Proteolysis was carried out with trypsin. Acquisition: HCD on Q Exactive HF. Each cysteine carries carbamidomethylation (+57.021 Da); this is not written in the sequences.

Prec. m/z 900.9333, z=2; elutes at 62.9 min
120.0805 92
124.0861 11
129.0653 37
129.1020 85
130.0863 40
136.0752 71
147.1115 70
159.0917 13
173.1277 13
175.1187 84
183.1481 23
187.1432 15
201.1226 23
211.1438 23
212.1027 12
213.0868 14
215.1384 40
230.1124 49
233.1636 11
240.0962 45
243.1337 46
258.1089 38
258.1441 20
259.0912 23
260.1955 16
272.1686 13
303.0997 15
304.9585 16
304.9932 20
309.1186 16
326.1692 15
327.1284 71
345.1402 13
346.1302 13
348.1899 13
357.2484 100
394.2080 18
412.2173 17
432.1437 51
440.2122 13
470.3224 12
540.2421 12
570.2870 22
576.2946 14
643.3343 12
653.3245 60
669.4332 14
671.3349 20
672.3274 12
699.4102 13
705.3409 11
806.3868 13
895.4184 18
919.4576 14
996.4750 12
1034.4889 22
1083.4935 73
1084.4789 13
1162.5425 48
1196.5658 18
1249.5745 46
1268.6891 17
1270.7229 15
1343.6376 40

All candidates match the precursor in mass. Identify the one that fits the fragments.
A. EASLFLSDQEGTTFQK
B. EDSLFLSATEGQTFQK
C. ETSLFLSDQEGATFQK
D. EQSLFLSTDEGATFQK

Candidate D, EQSLFLSTDEGATFQK. For the b and y ions, the match counts are 1 for A, 2 for B, 1 for C and 9 for D.

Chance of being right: 99%
Peaks accounted for:
m/z 120.0805: immonium F
m/z 129.1020: y1-H2O
m/z 130.0863: y1-NH3
m/z 147.1115: y1
m/z 230.1124: a2
m/z 240.0962: b2-H2O
m/z 258.1089: b2
m/z 258.1441: y2-NH3
m/z 327.1284: b3-H2O
m/z 345.1402: b3
m/z 348.1899: int SLF
m/z 440.2122: b4-H2O
m/z 672.3274: y12++
m/z 895.4184: y8
m/z 996.4750: y9
m/z 1083.4935: y10
m/z 1196.5658: y11
m/z 1343.6376: y12